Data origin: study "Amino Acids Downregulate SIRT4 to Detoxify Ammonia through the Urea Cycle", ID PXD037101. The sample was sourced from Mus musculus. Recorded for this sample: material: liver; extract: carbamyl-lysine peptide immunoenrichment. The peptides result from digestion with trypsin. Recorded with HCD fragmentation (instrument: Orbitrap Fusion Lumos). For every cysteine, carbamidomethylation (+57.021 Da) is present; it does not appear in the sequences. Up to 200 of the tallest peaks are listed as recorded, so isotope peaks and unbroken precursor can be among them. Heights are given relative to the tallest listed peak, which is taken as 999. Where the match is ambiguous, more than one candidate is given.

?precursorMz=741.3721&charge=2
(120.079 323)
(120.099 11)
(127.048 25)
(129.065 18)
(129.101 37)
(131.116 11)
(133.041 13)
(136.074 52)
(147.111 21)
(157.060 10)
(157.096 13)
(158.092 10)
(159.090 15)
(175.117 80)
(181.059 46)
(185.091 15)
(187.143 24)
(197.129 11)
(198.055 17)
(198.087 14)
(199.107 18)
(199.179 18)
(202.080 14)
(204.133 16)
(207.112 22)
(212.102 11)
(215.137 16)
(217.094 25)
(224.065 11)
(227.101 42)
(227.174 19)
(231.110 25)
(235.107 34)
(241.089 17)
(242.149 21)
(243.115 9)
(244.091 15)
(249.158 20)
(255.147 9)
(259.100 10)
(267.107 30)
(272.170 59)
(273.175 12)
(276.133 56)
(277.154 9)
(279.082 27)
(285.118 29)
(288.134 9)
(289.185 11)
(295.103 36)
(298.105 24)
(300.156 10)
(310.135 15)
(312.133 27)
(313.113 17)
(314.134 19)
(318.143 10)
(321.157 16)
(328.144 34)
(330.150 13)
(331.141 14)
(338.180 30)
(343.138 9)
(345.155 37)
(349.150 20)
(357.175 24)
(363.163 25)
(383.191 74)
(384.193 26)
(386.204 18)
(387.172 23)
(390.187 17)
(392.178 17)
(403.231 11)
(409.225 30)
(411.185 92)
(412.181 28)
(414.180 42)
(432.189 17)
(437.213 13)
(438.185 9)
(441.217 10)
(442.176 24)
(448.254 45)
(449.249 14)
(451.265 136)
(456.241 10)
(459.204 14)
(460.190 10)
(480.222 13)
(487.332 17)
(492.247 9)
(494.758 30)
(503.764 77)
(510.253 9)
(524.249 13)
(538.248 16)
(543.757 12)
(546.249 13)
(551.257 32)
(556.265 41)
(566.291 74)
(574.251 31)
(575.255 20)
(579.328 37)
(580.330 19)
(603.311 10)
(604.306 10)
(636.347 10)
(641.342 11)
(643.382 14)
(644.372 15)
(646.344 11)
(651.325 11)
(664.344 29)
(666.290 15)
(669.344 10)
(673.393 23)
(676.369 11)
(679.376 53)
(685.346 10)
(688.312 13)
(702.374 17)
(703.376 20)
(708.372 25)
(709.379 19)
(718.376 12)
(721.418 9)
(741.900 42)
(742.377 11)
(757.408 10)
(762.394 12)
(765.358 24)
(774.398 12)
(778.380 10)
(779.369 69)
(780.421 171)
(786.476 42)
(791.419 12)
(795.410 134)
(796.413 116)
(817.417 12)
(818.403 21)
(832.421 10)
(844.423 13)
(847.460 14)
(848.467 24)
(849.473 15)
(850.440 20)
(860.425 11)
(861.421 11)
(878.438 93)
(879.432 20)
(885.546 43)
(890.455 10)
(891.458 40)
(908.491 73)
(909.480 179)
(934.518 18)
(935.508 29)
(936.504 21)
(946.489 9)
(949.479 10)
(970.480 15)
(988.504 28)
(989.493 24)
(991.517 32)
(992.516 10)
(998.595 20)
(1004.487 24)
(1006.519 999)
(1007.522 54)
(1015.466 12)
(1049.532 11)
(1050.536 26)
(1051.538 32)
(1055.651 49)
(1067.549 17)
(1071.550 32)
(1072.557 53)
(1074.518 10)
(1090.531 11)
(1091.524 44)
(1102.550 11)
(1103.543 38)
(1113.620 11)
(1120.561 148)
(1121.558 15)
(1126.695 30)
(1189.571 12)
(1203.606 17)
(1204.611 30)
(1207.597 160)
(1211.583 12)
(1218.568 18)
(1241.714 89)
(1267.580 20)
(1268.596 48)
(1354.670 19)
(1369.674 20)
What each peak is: 175.117 y1, 272.170 y2, 409.225 y3, 579.328 y5, 708.372 y6, 795.410 y7, 908.491 y8, 1071.550 y9, 298.105 b3, 411.185 b4, 574.251 b5, 158.092 y1-NH3, 255.147 y2-NH3, 778.380 y7-NH3, 891.458 y8-NH3, 383.191 a4, 546.249 a5, 136.074 Imm-Y, 273.175 y2 M+1, 384.193 a4 M+1, 575.255 b5 M+1, 580.330 y5 M+1, 709.379 y6 M+1, 796.413 y7 M+1
Likeliest peptide: (pyro)-QADLYISEGLHPR
ID confidence: very likely, 90%
Also possible: nothing close
PTMs: cyclisation to pyroglutamate on the N-terminus | Theoretical neutral mass: 1480.7310 Da | Error: -0.9 ppm | Backbone bonds with an ion: 9 of 12 | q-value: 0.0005
Apparently also in the isolation window: GAFSNPETLDLYR (2+), giving 129.065 b2, 276.133 b3, 338.180 y2, 363.163 b4, 451.265 y3, 566.291 y4, 679.376 y5, 780.421 y6, 1006.519 y8, 1120.561 y9